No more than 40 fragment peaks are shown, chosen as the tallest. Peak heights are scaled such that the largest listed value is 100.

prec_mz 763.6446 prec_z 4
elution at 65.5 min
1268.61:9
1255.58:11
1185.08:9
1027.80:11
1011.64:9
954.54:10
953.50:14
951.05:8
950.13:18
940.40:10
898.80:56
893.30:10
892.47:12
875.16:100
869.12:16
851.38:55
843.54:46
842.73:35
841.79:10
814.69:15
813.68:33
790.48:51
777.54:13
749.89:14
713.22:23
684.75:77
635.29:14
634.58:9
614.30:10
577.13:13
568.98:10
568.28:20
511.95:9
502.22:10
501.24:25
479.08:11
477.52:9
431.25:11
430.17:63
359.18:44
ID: [+229.1629]-ATFAGLYSLDVGEEGDQAIAEALAAPSR
Confidence: highly likely
Mods: a TMT 6/10/11-plex tag on the N-terminus
Chemical formula: C131[13C]4H212N33[15N]O46
Calculated mass: 3050.5399 Da
Mass error: +3.1 ppm
Matched intensity: 38%
Cleavages seen: 12 of 27
From protein: Glutathione synthetase (GSS, P48637)
Residues: 333-360
Neutral mass: 3050.549 Da
Stretches of unproven order: A1-L6, S8-L9, G12-E13, G15-A18, I19-A22, P26-R28
Annotated peaks: y4 = 430.17 | b6 = 790.48 | y3 = 359.18 | y17 2+ = 842.73 | y5 = 501.24 | y19 2+ = 950.13 | b7 = 953.50 | y15 2+ = 749.89 | b13 2+ = 777.54 | y18 2+ = 892.47 | b18 2+ = 1027.80 | y4 iso1 = 431.25 | y6 = 614.30 | b7 iso1 = 954.54 | b14 2+ = 841.79 | y5 iso1 = 502.22 | b10 = 1268.61

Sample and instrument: This one is from Homo sapiens. Sample conditions: material: cell line lysate. Protease for the digest: trypsin. How were the spectra acquired? On Orbitrap Fusion, using CID. MS2 resolution: low (0.5 m/z tolerance).